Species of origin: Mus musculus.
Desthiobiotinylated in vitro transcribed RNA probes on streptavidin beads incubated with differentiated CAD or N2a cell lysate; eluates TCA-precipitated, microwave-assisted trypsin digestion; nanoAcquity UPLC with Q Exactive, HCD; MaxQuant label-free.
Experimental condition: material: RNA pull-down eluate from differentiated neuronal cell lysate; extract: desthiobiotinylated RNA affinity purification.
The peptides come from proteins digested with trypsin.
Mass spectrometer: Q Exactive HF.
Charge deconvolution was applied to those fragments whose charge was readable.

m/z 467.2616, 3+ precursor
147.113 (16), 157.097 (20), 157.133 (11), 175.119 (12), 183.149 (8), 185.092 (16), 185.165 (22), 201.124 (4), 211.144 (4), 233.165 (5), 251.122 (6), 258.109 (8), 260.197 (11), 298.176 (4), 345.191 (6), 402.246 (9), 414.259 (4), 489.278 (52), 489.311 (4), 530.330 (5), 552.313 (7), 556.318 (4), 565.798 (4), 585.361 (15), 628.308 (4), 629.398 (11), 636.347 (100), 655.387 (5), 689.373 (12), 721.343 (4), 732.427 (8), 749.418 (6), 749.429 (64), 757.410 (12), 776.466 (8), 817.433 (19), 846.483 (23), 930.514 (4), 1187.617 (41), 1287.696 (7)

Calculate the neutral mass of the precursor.
Subtract 1.00728 from the m/z and multiply the result by 3: 1398.763 Da.

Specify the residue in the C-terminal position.
Arginine, R.

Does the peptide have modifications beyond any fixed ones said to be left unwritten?
No, none.

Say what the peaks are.
y1	175.119
a2	185.165
internal GAE	258.109
y5++	345.191
y4	552.313
y9++	565.798
y5	689.373
y6	817.433
y7	930.514
y10	1187.617

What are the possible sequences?
IVGAEIQHITYR
Estimated probability: 0.99

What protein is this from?
Peroxidasin homolog (Pxdn, Q3UQ28), residues 1018 to 1029.